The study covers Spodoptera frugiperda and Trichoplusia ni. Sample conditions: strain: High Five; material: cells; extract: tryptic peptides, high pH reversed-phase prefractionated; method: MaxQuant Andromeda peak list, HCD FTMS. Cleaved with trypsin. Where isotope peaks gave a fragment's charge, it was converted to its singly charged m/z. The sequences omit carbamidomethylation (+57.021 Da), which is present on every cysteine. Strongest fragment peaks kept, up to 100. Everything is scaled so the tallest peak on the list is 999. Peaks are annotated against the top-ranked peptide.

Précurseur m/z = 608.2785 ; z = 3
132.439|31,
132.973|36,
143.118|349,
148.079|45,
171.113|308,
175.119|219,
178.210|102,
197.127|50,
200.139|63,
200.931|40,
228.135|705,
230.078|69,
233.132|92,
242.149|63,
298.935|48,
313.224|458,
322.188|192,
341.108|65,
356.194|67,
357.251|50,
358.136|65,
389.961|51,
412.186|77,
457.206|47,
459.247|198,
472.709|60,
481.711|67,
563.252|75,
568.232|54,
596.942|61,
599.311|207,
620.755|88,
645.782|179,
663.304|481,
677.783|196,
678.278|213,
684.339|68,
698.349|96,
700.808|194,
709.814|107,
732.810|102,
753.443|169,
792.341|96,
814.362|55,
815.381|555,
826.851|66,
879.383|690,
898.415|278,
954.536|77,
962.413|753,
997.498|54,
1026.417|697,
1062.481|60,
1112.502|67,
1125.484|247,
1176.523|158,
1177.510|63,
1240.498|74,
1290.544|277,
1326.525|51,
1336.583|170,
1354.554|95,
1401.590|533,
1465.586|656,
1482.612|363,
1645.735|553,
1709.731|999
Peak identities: 175.119 = y1 +R, 322.188 = y2 +F, 459.247 = y3 +H, 663.304 = y5 +GM(ox), 792.341 = y6 +E, 879.383 = y7 +S, 1026.417 = y8 +M(ox), 1125.484 = y9 +V, 620.755 = y10²⁺ +D, 1354.554 = y11 +N, 677.783 = y11²⁺, 1482.612 = y12 +Q, 1709.731 = y15 +GGI, 171.113 = b2 +IG, 228.135 = b3 +G, 698.349 = b7, 815.381 = y7-CH4SO, 962.413 = y8-CH4SO, 645.782 = y11-CH4SO²⁺, 1465.586 = y12-NH3, 732.810 = y12-H2O²⁺, 1645.735 = y15-CH4SO, 143.118 = a2, 200.139 = a3, 230.078 = ND internal, 242.149 = IQ internal, 356.194 = IQN internal, 358.136 = QND internal, 457.206 = QNDV internal, 678.278 = y11²⁺ 13C
Call: IGGIQNDVM(ox)SEGM(ox)HFR [0.99]
Precursor error: -0.1 ppm
Share of listed intensity explained: 69%
Backbone bonds with an ion: 14 of 15
Protein: Prohibitin (LOC113495703, A0A7E5VQE8)
Protein positions: 57-72
Organism: Trichoplusia ni
Observed mass: 1821.814 Da